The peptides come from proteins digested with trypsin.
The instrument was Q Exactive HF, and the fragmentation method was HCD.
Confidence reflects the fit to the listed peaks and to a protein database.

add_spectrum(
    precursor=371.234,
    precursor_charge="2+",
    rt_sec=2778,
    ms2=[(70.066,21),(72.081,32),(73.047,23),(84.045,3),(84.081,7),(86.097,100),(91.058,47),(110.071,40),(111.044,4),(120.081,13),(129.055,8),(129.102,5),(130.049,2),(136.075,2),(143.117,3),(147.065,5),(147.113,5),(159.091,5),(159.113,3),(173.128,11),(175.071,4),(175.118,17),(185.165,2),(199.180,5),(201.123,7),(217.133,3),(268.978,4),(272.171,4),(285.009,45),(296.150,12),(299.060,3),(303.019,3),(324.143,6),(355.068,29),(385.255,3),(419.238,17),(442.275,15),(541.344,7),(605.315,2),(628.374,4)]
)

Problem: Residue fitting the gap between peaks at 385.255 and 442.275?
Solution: Gap of 57.020 observed, consistent with residue mass 57.021 for glycine (G).

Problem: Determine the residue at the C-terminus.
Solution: Arginine (R).

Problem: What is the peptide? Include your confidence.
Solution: LSVGPLR
ID confidence: 0.98

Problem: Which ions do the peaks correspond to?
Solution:
| m/z | ion |
|---|---|
| 175.118 | y1 |
| 385.255 | y3 |
| 442.275 | y4 |
| 541.344 | y5 |
| 628.374 | y6 |
| 201.123 | b2 |
| 173.128 | a2 |
| 70.066 | immonium P |
| 72.081 | immonium V |
| 86.097 | immonium L/I |